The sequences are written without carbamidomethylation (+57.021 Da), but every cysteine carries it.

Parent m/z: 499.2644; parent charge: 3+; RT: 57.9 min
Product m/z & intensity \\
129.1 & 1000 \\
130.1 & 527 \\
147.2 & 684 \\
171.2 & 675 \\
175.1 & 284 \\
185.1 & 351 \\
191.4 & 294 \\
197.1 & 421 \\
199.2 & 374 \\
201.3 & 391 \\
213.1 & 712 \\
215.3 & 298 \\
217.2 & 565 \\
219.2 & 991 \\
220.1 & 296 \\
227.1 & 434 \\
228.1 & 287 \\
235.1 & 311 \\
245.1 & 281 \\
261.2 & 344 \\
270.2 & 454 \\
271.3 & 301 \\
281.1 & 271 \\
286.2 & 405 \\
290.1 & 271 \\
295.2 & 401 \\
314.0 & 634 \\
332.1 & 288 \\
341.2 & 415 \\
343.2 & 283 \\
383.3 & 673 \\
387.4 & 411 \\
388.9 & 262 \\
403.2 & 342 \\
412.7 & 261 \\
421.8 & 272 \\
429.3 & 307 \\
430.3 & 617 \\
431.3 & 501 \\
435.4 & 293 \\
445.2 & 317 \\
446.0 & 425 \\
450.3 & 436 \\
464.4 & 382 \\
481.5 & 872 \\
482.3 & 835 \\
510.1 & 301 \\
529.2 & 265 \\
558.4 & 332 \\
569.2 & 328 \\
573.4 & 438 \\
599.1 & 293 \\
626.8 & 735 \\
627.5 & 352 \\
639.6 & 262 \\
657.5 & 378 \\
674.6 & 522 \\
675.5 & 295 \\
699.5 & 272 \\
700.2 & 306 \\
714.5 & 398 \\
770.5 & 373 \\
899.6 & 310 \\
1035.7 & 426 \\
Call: FPDTSSFGVKPVSK
Certainty: 99%
Modified residues: none | Molecular formula: C69H106N16O21 | Calculated monoisotopic mass: 1494.7718 Da | Mass error: -0.3 ppm | Share of listed intensity explained: 20% | Backbone bonds with an ion: 8 of 13 | Species: Deinococcus radiodurans
Marked peaks: y1 at 147.2, a2 at 217.2, b2 at 245.1, a3 at 332.1, y4 at 430.3, y5 at 558.4, y11^2+ at 569.2, y12^2+ at 626.8, y6-H2O at 639.6, y6 at 657.5, y7 at 714.5, y10 at 1035.7

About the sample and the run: Digestion: trypsin. Fragmented using HCD. Fragments were measured at unit resolution, so match them within 0.5 m/z.